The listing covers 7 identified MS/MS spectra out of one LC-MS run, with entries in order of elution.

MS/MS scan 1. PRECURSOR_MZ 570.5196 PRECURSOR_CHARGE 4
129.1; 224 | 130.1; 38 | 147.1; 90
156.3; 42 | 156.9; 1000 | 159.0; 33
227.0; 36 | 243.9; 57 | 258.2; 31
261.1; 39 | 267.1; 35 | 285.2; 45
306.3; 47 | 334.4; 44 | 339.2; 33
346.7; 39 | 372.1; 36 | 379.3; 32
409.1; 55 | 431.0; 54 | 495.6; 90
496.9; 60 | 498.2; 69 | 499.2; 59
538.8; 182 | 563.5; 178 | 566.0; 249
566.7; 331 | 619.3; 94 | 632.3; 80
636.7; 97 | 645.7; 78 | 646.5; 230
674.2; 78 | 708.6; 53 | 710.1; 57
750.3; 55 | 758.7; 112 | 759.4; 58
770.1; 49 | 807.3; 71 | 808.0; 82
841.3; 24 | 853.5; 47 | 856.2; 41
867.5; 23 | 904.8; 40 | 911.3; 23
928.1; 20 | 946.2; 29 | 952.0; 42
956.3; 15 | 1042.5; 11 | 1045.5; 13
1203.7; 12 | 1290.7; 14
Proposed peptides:
1. SCSPPPPPPEPTSEGRDSGKEK (confidence 90%)
Modified residues: none
Chemical formula: C95H151N27O36S
Mass error: -1.9 ppm
Order taken from the database: S1-P6, P9-E10, P11-E21
Peak annotations:
147.1: y1
1290.7: y12
645.7: y12^2+
758.7: y14^2+
807.3: y15^2+
538.8: y15^3+
856.2: y16^2+
495.6: b10^2+
129.1: y1-H2O
258.2: y2-H2O
636.7: y12-H2O^2+
566.0: precursor-H2O^4+

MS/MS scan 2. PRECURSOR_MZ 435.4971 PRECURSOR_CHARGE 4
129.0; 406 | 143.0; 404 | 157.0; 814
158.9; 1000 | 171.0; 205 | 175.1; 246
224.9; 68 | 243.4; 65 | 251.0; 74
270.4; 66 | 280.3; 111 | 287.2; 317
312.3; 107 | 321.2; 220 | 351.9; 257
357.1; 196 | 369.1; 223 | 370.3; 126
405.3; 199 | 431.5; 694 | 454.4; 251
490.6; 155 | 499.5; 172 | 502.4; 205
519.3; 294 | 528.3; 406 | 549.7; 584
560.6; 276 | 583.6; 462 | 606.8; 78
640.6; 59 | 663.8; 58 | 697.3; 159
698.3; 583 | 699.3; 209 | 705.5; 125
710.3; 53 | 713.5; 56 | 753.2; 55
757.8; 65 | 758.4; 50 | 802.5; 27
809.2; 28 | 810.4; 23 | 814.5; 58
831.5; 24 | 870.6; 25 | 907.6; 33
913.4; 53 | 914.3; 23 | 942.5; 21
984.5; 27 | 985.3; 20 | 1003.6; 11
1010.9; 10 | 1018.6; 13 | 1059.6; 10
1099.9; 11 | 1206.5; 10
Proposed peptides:
1. RLSQRPAVEELERR (confidence 99%)
Modified residues: none
Chemical formula: C72H127N27O23
Mass error: -0.3 ppm
Order taken from the database: P6-A7, E12-R13
Peak annotations:
175.1: y1
287.2: y4^2+
351.9: y5^2+
831.5: y6
549.7: y9^2+
490.6: y12^3+
528.3: y13^3+
270.4: b2
357.1: b3
243.4: b4^2+
321.2: b5^2+
405.3: b7^2+
519.3: b9^2+
583.6: b10^2+
640.6: b11^2+
157.0: y1-H2O
814.5: y6-NH3
913.4: y7-NH3
984.5: y8-NH3
312.3: b5-H2O^2+
129.0: a1
914.3: y7-NH3 isotope

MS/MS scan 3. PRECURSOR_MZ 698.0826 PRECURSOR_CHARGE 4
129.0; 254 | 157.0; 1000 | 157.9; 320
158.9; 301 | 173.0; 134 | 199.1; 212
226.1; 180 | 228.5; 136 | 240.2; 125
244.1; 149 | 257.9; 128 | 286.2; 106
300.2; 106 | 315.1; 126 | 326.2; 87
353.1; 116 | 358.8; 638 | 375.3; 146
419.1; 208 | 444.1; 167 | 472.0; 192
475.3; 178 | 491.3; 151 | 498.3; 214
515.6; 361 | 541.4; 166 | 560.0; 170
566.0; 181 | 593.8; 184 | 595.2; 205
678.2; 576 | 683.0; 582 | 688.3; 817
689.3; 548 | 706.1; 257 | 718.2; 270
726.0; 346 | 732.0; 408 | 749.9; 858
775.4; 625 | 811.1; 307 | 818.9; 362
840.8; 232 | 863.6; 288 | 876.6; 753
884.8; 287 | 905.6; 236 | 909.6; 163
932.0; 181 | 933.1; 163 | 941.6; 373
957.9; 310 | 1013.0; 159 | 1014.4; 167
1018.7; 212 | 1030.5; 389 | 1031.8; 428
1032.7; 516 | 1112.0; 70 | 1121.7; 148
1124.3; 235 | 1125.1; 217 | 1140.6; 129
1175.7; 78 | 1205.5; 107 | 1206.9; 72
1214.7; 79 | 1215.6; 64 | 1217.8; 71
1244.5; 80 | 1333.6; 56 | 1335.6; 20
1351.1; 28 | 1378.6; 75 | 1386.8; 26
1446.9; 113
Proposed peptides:
1. AENEVPSPASSHHSSNQPASLTEEKR (confidence 90%)
Modified residues: none
Chemical formula: C114H181N37O45
Mass error: +0.0 ppm
Order taken from the database: A1-N3, P6-S7, P8-H13, S14-Q17, P18-S20, L21-E24, K25-R26
Peak annotations:
775.4: y6
1030.5: y9
1446.9: y13
1031.8: y19^2+
688.3: y19^3+
1124.3: y21^2+
749.9: y21^3+
315.1: b3
444.1: b4
1244.5: b24^2+
157.0: y1-H2O
286.2: y2-NH3
1140.6: y10-H2O
173.0: a2

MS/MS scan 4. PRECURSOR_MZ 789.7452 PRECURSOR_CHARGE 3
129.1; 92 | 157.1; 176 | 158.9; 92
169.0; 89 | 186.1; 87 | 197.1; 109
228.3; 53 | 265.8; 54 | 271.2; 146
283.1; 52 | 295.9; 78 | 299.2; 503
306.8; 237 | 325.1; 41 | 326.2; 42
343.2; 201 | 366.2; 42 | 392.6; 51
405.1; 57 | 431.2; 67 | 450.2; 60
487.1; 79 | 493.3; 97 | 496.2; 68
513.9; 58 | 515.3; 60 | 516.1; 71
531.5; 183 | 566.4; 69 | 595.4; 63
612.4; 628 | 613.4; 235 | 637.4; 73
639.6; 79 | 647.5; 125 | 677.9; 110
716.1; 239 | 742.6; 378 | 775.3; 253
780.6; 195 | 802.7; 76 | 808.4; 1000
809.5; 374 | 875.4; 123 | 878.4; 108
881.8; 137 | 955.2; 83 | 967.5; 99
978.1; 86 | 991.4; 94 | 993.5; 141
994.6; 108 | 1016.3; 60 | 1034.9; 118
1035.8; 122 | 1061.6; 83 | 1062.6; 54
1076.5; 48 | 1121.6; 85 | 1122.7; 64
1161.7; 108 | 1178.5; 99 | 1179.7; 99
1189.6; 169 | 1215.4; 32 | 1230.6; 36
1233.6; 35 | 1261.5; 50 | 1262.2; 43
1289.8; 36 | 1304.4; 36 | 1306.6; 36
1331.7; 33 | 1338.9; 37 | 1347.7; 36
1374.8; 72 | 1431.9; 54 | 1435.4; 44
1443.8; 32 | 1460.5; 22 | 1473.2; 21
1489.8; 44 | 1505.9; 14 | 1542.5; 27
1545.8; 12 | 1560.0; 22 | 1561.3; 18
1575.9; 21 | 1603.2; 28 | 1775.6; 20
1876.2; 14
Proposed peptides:
1. RAAPPPGQSQAQGQGQPVPTAPAR (confidence 99%)
Modified residues: none
Chemical formula: C100H163N35O32
Mass error: -2.8 ppm
Order taken from the database: R1-A3, Q10-A11, P17-V18, T20-A21, P22-R24
Peak annotations:
343.2: y3
515.3: y5
612.4: y6
306.8: y6^2+
808.4: y8
993.5: y10
1121.6: y11
1178.5: y12
1306.6: y13
1505.9: y15
1034.9: y21^2+
299.2: b3
493.3: b5
295.9: b6^2+
647.5: b7
775.3: b8
531.5: b11^2+
1189.6: b12
1374.8: b14
1431.9: b15
780.6: b16^2+
878.4: b18^2+
157.1: y1-H2O
325.1: y3-H2O
326.2: y3-NH3
1575.9: y16-NH3
129.1: a1
271.2: a3
1061.6: b11 or b22^2+
1161.7: y12-NH3 or a12
613.4: y6 isotope
809.5: y8 isotope
994.6: y10 isotope
1122.7: y11 isotope

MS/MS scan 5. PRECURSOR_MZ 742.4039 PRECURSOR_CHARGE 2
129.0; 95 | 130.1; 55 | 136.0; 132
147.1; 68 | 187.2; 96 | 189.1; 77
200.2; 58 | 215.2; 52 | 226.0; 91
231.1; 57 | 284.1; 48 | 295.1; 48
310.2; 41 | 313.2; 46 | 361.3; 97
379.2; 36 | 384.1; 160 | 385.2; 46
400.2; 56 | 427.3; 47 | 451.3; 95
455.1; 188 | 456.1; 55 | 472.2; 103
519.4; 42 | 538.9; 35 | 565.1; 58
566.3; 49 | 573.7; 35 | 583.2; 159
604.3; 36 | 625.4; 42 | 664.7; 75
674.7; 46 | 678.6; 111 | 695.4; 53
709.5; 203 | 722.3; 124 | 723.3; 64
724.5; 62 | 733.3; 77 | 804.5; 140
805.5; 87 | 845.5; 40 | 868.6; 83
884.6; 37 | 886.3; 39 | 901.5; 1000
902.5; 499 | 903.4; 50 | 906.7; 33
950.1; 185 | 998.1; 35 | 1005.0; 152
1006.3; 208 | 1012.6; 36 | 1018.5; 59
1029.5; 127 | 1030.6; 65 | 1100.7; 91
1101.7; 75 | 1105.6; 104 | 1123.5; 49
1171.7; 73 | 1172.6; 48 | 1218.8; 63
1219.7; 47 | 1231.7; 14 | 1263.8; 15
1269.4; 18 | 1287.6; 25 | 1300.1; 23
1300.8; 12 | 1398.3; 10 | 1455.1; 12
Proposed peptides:
1. SPQAAQPPPPLPGAR (confidence 99%)
Modified residues: none
Chemical formula: C66H106N20O19
Mass error: -0.7 ppm
Order taken from the database: S1-Q3, P8-L11, P12-R15
Peak annotations:
400.2: y4
804.5: y8
901.5: y9
451.3: y9^2+
1029.5: y10
1100.7: y11
1171.7: y12
313.2: b3
384.1: b4
455.1: b5
583.2: b6
1012.6: y10-NH3
295.1: b3-H2O
565.1: b6-H2O
427.3: a5
385.2: b4 isotope
456.1: b5 isotope
805.5: y8 isotope
902.5: y9 isotope
1030.6: y10 isotope
1101.7: y11 isotope
1172.6: y12 isotope

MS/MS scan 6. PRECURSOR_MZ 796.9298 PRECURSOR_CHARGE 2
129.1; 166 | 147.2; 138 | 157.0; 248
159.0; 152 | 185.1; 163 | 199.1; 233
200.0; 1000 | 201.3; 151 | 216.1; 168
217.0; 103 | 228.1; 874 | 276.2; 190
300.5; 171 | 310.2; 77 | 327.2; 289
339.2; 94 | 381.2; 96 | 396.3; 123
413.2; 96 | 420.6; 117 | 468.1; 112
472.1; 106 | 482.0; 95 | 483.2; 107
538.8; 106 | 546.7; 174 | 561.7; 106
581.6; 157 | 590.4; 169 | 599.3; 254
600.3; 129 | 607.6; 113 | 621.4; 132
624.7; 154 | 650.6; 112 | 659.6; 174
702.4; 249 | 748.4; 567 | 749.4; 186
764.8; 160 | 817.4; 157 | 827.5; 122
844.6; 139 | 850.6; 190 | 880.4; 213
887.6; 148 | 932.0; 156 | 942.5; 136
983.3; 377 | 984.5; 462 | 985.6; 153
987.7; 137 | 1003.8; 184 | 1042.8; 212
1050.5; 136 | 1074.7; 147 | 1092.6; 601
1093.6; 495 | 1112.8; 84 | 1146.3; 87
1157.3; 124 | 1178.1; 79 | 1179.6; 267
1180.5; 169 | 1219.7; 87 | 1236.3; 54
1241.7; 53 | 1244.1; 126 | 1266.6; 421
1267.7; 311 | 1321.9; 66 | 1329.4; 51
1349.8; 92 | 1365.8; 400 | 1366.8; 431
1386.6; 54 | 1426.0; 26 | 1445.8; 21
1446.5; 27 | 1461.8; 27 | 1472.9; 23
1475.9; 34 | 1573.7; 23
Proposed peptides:
1. NIVSSPEVISKYEK (confidence 90%)
Modified residues: none
Chemical formula: C71H117N17O24
Mass error: -0.4 ppm
Order taken from the database: N1-I2, P6-Y12
Peak annotations:
147.2: y1
276.2: y2
1092.6: y9
546.7: y9^2+
1179.6: y10
590.4: y10^2+
1266.6: y11
1365.8: y12
228.1: b2
327.2: b3
129.1: y1-H2O
1461.8: y13-NH3
310.2: b3-NH3
396.3: b4-H2O
483.2: b5-H2O
200.0: a2
1093.6: y9 isotope
1180.5: y10 isotope
1267.7: y11 isotope

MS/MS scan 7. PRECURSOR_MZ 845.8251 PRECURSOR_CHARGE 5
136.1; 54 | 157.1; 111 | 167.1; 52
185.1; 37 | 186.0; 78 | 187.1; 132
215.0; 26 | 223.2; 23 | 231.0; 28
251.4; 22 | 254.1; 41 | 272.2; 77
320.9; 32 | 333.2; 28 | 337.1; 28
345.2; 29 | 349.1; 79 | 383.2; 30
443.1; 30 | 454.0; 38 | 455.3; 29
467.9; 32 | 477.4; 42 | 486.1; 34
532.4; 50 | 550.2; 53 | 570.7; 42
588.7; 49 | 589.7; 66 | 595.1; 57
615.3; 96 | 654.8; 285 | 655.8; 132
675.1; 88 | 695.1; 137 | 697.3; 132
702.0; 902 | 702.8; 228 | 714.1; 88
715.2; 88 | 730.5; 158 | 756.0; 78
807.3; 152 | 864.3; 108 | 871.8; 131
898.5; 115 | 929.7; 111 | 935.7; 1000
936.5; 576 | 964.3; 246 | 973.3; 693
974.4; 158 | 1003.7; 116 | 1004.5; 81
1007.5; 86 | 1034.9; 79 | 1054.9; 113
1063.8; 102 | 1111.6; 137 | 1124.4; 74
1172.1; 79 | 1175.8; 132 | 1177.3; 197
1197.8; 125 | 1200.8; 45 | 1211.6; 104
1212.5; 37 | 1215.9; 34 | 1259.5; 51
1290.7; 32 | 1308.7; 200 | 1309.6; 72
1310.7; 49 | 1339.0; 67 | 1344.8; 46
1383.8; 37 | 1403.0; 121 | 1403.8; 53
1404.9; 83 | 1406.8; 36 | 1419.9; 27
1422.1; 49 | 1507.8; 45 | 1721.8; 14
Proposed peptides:
1. TLTDHEPSGIVRVEAHPENNRPIIQIPSSTEGEGSGSWK (confidence 90%)
Modified residues: none
Chemical formula: C181H286N54O63
Mass error: +1.3 ppm
Order taken from the database: T1-E6, P7-H16, P17-I24, S29-E31, G32-S35, G36-S37, W38-K39
Peak annotations:
333.2: y2
477.4: y4
807.3: y8
1124.4: y11
1211.6: y12
1308.7: y13
654.8: y13^2+
697.3: b6
871.8: b16^2+
1339.0: b24^2+
1403.0: b25^2+
935.7: b25^3+
973.3: b26^3+
1507.8: b27^2+
550.2: b5-H2O
187.1: a2
1063.8: b29^3+ or y20-NH3^2+
1177.3: b21^2+ or y33^3+
1212.5: y12 isotope
1309.6: y13 isotope

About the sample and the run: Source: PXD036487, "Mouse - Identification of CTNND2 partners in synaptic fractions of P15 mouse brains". The sample originates from Mus musculus. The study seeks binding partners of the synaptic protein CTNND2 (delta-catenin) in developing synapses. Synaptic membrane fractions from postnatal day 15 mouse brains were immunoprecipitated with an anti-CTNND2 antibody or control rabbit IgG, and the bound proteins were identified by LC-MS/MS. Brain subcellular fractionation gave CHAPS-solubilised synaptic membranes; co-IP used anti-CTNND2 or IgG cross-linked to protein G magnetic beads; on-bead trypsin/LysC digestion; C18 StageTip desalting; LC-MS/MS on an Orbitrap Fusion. Sample details: strain: Swiss; material: brain synaptic membrane fraction; time: postnatal day 15. Protein cleavage by trypsin. Data were collected with HCD fragmentation on Orbitrap Fusion. MS2 resolution: low (0.5 m/z tolerance).